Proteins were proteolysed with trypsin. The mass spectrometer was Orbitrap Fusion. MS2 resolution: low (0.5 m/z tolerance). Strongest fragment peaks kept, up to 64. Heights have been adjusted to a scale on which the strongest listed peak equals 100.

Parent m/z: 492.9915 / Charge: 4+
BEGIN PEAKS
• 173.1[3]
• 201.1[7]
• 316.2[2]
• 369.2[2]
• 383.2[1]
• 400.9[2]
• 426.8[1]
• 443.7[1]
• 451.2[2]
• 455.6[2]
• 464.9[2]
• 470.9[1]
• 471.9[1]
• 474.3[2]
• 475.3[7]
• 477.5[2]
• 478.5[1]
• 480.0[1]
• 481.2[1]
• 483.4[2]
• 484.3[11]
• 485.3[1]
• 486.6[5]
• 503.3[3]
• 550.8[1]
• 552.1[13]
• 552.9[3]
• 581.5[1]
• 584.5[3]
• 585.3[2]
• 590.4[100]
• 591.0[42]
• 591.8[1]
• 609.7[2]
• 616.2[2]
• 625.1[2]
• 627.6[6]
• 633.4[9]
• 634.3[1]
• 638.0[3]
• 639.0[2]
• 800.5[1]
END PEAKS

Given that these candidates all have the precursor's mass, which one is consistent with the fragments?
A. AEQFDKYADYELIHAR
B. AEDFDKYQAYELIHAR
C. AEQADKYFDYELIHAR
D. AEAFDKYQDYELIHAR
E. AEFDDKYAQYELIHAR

The answer is B.

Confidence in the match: very strong
Annotation: a2 at 173.1; b2 at 201.1; y7 2+ at 451.2; y11 3+ at 464.9; y13 3+ at 552.1; y14 3+ at 590.4; y15 3+ at 633.4